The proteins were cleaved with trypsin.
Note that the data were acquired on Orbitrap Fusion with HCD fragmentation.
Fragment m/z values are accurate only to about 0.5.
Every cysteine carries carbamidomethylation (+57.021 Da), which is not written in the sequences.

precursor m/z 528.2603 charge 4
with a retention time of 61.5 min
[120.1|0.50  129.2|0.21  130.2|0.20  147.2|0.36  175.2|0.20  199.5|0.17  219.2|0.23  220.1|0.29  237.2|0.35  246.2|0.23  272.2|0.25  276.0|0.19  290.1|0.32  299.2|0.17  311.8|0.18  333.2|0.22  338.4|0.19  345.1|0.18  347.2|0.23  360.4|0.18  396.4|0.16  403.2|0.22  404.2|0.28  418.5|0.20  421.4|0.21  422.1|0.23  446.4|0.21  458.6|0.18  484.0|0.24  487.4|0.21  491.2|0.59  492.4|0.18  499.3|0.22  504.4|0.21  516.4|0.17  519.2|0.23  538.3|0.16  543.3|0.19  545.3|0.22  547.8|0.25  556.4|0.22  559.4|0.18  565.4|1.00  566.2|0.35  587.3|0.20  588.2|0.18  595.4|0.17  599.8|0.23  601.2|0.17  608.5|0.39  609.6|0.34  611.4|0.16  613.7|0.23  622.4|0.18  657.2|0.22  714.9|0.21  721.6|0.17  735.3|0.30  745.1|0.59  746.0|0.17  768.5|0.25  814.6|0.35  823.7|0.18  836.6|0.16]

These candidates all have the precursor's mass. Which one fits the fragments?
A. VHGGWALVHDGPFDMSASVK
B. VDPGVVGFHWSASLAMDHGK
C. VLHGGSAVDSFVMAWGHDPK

The answer is A. Totals of matched b and y ions: 15 for A, 5 for B and 13 for C.

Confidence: 99%
What each peak is: 120.1 -> immonium F, 129.2 -> y1-H2O+, 147.2 -> y1+, 219.2 -> b2-H2O+, 237.2 -> b2+, 246.2 -> y2+, 333.2 -> y3+, 404.2 -> y4+, 491.2 -> y5+, 492.4 -> y5+ isotope, 565.4 -> b11++, 608.5 -> b6+, 622.4 -> y6+, 745.1 -> b14++